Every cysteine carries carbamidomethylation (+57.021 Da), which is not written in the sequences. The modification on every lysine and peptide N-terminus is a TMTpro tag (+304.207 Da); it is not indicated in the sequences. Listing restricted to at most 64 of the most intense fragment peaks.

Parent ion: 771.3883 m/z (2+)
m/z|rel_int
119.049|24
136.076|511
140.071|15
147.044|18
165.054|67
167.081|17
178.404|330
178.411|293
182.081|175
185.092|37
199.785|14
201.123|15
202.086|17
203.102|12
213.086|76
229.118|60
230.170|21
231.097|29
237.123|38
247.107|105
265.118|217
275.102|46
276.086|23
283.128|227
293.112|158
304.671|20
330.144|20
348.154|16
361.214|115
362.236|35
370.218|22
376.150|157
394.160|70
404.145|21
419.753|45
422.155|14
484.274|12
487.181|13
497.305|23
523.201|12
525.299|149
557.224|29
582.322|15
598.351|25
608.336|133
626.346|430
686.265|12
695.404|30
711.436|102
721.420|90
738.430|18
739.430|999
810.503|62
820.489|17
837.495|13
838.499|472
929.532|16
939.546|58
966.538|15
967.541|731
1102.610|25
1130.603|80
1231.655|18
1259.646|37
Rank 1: GYTLVEYETY, probability 0.99
Chemical formula: C66[13C]7H105N11[15N]2O23; Error: -0.1 ppm; Explained intensity: 77%; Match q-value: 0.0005; Protein: RNA-binding protein 8A (RBM8A, Q9Y5S9); Location: 115-124; Species: Homo sapiens
Annotation:
136.076,Imm-Y
182.081,y1
201.123,int VE-CO
203.102,int ET-CO
213.086,int ET-H2O
229.118,int VE
231.097,int ET
265.118,y2-H2O
275.102,int EY-H2O
283.128,y2
293.112,int EY
362.236,b1
394.160,y3-H2O
404.145,int EYE-H2O
422.155,int EYE
497.305,a2
523.201,int EYET
525.299,b2
557.224,y4-H2O
598.351,a3
608.336,b3-H2O
626.346,b3
686.265,y5-H2O
711.436,a4
721.420,b4-H2O
739.430,b4
810.503,a5
820.489,b5-H2O
838.499,b5
939.546,a6
967.541,b6
1102.610,a7
1130.603,b7
1231.655,a8
1259.646,b8

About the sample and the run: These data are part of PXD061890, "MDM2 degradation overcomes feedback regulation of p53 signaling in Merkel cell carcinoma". The sample derives from Homo sapiens. Cells lysed in 8 M urea/EPPS, reduced (TCEP), alkylated (iodoacetamide), methanol-chloroform precipitated, trypsin digested, TMT labelled and fractionated; analysed on Orbitrap Fusion Lumos. Proteolysis: trypsin. Spectra from Orbitrap Fusion Lumos, fragmentation method HCD.